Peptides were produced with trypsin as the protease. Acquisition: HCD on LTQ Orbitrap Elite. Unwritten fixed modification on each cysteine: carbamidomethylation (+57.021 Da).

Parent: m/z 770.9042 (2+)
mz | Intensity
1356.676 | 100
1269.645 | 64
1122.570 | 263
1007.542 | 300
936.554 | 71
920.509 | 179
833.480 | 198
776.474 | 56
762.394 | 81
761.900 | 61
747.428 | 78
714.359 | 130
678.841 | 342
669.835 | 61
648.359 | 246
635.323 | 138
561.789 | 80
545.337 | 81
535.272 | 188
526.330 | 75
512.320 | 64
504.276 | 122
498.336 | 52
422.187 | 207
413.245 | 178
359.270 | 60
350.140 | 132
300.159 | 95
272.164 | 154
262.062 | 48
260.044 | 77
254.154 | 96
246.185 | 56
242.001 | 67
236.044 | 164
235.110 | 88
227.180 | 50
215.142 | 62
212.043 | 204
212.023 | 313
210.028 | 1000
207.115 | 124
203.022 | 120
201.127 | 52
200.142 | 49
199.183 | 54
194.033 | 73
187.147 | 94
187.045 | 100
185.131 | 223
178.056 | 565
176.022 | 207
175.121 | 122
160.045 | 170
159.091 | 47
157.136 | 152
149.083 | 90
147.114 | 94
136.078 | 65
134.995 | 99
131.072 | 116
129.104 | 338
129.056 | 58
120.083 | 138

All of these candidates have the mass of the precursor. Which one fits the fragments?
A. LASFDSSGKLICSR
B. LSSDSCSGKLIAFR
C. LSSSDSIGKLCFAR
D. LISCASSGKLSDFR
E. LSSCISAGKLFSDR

Choice A, LASFDSSGKLICSR. How many b and y ions match? 17 for A, 3 for B, 3 for C, 3 for D and 3 for E.

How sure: probable, 90%
Peak labels: Imm-F (120.083), a2 (157.136), y1 (175.121), b2 (185.131), b3-H2O (254.154), b3 (272.164), int SFD (350.140), y3 (422.187), y9++ (504.276), y4 (535.272), y10++ (561.789), y11++ (635.323), y5 (648.359), y12-H2O++ (669.835), y12++ (678.841), y13++ (714.359), parent-H2O++ (761.900), parent-NH3++ (762.394), y7 (833.480), y8 (920.509), y9 (1007.542), y10 (1122.570), y11 (1269.645), y12 (1356.676)